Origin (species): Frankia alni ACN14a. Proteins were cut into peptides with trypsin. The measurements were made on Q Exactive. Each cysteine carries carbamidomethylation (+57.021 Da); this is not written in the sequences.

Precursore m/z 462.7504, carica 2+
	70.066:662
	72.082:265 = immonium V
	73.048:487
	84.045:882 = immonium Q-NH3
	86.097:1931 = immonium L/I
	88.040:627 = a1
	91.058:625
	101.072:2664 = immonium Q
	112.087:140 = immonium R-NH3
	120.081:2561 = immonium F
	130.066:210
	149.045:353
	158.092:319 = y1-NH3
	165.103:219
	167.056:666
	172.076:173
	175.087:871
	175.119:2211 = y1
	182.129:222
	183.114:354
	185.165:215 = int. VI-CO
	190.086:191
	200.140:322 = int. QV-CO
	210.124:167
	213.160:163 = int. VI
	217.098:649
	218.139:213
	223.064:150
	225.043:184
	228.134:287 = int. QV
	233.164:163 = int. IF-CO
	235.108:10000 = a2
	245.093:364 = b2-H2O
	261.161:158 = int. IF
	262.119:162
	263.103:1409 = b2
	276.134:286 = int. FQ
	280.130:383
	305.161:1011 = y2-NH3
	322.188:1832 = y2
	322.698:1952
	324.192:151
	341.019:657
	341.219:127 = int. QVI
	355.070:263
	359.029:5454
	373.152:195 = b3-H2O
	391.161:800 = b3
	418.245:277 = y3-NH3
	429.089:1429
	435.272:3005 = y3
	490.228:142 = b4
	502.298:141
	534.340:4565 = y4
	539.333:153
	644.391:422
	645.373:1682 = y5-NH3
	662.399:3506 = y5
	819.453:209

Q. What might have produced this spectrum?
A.
1) DFQVIFR	0.99